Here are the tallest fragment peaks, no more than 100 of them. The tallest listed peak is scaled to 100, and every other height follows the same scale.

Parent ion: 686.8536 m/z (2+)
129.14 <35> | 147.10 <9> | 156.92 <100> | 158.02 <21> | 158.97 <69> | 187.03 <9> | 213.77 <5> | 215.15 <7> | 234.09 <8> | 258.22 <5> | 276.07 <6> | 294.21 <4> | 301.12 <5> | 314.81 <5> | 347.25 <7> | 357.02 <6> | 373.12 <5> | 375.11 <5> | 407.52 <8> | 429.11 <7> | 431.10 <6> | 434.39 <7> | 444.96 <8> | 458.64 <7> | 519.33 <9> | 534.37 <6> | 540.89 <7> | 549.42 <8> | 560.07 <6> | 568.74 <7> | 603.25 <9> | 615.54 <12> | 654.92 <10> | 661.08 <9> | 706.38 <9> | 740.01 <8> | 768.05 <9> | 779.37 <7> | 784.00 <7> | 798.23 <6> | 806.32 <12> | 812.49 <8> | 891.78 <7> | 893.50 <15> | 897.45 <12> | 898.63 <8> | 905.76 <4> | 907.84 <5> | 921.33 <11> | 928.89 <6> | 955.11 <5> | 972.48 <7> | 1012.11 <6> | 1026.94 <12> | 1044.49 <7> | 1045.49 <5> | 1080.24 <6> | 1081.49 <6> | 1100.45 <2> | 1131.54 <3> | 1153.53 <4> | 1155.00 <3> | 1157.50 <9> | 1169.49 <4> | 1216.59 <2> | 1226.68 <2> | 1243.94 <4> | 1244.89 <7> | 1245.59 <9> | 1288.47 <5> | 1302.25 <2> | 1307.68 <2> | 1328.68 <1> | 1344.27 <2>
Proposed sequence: KSIFYEEEISK
Assignment confidence: 90%
Also possible: none in contention
Elemental formula: C63H97N13O21
Precursor mass error: +0.3 ppm
Bonds covered: 5 of 10
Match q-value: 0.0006
Precursor neutral mass: 1371.693 Da
Order taken from the database: K1-S2, F4-E8
Peak assignments: 129.14 y1-H2O, 147.10 y1, 234.09 y2, 301.12 a3, 347.25 y3, 897.45 y7 or b7, 1044.49 y8, 1045.49 y8 isotope, 1157.50 y9

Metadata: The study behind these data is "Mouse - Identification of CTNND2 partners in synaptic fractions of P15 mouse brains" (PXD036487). Organism(s): Mus musculus. Brain subcellular fractionation gave CHAPS-solubilised synaptic membranes; co-IP used anti-CTNND2 or IgG cross-linked to protein G magnetic beads; on-bead trypsin/LysC digestion; C18 StageTip desalting; LC-MS/MS on an Orbitrap Fusion. Recorded for this sample: strain: Swiss; material: brain synaptic membrane fraction; time: postnatal day 15. For digestion, trypsin was used. The measurements used Orbitrap Fusion as the mass spectrometer and HCD for fragmentation. Fragment m/z values are accurate only to about 0.5.